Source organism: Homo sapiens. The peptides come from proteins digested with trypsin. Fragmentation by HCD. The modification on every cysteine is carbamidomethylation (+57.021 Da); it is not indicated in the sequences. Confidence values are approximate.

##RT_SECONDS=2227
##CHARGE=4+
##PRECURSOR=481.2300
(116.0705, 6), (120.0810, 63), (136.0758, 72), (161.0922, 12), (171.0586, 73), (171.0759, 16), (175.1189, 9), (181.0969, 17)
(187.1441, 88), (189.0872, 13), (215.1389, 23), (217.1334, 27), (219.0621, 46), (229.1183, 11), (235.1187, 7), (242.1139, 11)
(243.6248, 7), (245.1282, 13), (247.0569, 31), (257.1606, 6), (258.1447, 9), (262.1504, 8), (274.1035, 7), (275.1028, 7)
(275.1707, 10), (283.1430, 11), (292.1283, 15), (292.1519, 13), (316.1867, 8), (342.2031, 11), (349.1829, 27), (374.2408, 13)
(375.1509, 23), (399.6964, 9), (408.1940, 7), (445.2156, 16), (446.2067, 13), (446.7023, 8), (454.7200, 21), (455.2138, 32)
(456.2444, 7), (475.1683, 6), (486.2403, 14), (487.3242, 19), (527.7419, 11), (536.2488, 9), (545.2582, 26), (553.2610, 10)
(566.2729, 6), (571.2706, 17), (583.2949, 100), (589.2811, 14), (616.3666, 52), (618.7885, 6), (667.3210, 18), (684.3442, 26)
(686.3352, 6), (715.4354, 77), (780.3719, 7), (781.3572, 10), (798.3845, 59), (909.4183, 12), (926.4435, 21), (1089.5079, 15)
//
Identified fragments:
* 175.12 = y1 +R
* 262.15 = y2 +S
* 349.18 = y3 +S
* 486.24 = y4 +H
* 243.62 = y4²⁺
* 583.29 = y5 +P
* 292.15 = y5²⁺
* 684.34 = y6 +T
* 798.38 = y7 +N
* 399.70 = y7²⁺
* 926.44 = y8 +Q
* 1089.51 = y9 +Y
* 545.26 = y9²⁺
* 618.79 = y10²⁺ +F
* 667.32 = y11²⁺ +P
* 445.22 = y11³⁺
* 536.25 = y14³⁺ +SAD
* 215.14 = b2 +TL
* 316.19 = b3 +T
* 589.28 = b6 +SAD
* 686.34 = b7 +P
* 566.27 = y5-NH3
* 283.14 = y5-H2O²⁺
* 780.37 = y7-H2O
* 781.36 = y7-NH3
* 909.42 = y8-NH3
* 454.72 = y8-H2O²⁺
* 455.21 = y8-NH3²⁺
* 456.24 = b5-H2O
* 571.27 = b6-H2O
* 187.14 = a2
* 161.09 = int. TS-CO
* 171.08 = int. TS-H2O
* 189.09 = int. TS
* 217.13 = int. PF-CO
* 235.12 = int. PH
* 245.13 = int. PF
* 274.10 = int. SAD
* 292.13 = int. YQ
* 375.15 = int. TSAD
* 408.19 = int. PFY
* 120.08 = imm. F
* 136.08 = imm. Y
First choice: TLTSADPFYQNTPHSSR
Match confidence: 99%
Mods: none
Theoretical neutral mass: 1920.8966 Da
Precursor mass error: -3.0 ppm
Explained intensity: 67%
Taxon: Homo sapiens
Observed mass: 1920.891 Da